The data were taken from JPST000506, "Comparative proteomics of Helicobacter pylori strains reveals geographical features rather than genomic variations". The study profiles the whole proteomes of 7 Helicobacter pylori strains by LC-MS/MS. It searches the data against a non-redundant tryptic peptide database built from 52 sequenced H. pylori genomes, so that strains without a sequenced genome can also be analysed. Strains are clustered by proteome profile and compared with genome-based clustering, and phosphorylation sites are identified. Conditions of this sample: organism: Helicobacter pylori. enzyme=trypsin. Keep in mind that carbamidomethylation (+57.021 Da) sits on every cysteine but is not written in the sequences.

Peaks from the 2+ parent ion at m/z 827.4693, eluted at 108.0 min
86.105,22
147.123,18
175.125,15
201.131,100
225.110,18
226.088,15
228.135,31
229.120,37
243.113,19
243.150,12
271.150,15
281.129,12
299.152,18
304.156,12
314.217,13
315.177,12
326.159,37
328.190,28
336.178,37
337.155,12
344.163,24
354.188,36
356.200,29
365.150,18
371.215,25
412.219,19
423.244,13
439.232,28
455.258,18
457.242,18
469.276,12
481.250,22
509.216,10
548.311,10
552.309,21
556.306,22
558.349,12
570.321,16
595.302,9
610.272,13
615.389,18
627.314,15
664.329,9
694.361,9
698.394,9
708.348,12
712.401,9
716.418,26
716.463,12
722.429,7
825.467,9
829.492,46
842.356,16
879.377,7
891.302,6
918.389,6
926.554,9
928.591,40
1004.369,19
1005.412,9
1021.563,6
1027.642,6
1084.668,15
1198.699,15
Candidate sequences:
1. DIVQNGVVLTGGGALIK - 0.99
Mods: none | Molecular formula: C73H128N20O23 | Calculated monoisotopic mass: 1652.9461 Da | Mass error: -13.3 ppm | Share of listed intensity explained: 39% | Cleavages seen: 10 of 16 | Protein: Cell shape-determining protein MreB (mreB, A0A2A6WC03) | Position in protein: 286-302 | Protein's organism: Helicobacter pylori | Neutral mass: 1652.924 Da
Interpreted peaks: a(2) (201.13), b(2) (229.12), int GGGA (243.11), b(3) (328.19), b(4)-NH3 (439.23), int IVQN (455.26), y(6) (558.35), b(6)-NH3 (610.27), y(7) (615.39), b(6) (627.31), y(8)-H2O (698.39), b(7)-H2O (708.35), y(8) (716.42), b(8) (825.47), y(9) (829.49), y(10) (928.59), b(10)-H2O (1021.56), y(11) (1027.64), y(12) (1084.67), y(13) (1198.70)